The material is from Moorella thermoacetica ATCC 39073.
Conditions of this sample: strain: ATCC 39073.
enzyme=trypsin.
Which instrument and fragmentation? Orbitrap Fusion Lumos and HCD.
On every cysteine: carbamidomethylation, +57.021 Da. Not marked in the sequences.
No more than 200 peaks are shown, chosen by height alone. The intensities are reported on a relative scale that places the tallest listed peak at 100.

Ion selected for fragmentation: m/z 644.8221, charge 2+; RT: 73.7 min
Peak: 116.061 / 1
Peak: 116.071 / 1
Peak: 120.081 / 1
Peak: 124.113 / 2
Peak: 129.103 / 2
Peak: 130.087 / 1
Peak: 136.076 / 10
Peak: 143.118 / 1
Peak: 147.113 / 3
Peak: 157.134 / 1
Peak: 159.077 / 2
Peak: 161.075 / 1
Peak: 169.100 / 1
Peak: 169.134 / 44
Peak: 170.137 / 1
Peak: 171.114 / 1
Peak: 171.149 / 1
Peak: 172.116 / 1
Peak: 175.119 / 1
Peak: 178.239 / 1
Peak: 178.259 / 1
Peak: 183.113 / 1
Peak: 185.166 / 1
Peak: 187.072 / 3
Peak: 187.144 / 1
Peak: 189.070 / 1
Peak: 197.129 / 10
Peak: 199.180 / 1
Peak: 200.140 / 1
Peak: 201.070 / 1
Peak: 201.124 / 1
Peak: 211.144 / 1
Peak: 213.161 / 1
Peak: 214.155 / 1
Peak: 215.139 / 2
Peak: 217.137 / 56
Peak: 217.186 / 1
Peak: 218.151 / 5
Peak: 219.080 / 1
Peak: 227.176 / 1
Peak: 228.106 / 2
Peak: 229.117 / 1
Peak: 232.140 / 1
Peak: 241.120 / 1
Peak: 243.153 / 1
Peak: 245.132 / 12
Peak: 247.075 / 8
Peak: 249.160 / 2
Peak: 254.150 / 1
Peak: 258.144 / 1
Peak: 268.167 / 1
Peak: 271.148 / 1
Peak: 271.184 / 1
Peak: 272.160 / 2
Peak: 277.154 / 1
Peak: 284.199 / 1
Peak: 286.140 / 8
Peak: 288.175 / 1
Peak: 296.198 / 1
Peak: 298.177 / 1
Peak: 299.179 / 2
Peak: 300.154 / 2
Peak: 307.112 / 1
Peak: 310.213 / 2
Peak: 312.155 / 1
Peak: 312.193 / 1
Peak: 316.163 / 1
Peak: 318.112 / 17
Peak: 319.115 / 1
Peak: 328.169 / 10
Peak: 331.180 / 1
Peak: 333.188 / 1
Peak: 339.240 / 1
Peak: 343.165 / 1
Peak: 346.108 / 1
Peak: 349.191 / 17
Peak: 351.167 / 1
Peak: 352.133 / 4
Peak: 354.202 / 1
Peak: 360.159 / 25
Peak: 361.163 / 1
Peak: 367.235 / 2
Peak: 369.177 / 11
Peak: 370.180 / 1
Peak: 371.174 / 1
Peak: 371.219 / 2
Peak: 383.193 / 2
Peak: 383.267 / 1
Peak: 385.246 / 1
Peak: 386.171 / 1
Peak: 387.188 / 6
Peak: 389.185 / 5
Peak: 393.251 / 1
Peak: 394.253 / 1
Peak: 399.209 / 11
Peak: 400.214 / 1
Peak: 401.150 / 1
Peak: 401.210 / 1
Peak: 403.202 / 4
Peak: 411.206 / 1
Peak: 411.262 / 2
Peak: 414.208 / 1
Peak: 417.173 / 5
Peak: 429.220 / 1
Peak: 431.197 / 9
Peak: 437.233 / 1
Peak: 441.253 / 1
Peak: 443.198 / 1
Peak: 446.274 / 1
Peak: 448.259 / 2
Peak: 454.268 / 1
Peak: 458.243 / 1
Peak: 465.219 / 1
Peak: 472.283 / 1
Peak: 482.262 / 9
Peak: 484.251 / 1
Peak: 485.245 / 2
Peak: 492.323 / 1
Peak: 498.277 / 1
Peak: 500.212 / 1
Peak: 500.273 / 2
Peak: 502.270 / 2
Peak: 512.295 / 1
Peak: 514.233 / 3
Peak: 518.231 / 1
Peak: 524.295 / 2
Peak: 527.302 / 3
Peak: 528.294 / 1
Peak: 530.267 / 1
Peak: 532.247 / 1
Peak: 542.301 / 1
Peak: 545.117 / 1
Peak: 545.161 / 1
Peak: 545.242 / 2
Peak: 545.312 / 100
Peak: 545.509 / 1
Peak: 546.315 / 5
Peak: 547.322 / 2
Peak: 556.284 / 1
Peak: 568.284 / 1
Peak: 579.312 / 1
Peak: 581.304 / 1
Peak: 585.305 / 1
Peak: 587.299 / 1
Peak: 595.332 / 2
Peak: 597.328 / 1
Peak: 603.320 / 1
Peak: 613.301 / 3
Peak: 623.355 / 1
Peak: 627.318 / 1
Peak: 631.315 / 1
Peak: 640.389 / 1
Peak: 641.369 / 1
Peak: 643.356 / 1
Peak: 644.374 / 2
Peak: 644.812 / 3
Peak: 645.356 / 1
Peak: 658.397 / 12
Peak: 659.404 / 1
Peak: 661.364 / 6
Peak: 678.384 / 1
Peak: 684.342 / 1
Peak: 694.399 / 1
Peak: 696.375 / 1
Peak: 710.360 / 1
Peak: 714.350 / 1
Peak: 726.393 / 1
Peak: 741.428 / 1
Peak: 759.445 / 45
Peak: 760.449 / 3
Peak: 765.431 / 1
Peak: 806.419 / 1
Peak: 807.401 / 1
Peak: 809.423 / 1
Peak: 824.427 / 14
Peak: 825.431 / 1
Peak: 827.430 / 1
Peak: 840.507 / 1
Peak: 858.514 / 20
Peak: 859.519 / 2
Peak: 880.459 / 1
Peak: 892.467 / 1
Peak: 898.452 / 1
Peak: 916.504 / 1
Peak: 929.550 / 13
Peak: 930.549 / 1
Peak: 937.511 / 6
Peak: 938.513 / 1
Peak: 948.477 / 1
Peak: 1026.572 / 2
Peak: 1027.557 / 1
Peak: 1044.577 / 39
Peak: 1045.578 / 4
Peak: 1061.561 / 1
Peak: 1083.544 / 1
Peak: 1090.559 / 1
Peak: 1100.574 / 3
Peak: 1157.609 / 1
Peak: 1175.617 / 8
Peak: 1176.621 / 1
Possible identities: {"GMYLYNTLTGR": 0.90}
Mods: none
Calculated monoisotopic mass: 1287.6282 Da
Error: +1.2 ppm
Bond coverage: 8 of 10
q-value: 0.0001
Species: Neomoorella thermoacetica
Ion assignments: 136.076: immonium Y; 161.075: a2; 175.119: y1; 189.070: b2; 232.140: y2; 316.163: y3-NH3; 333.188: y3; 352.133: b3; 446.274: y4; 465.219: b4; 661.364: y6; 806.419: y7-H2O; 807.401: y7-NH3; 824.427: y7; 825.431: y7 13C; 937.511: y8; 938.513: y8 13C; 1083.544: y9-NH3; 1100.574: y9
Likely also present: IMDAVTIPVMAK (2+, m/z 644.85): 147.113: y1; 218.151: y2; 245.132: b2; 349.191: y3; 360.159: b3; 431.197: b4; 448.259: y4; 530.267: b5; 545.312: y5; 631.315: b6; 658.397: y6; 759.445: y7; 858.514: y8; 929.550: y9; 1044.577: y10; 1175.617: y11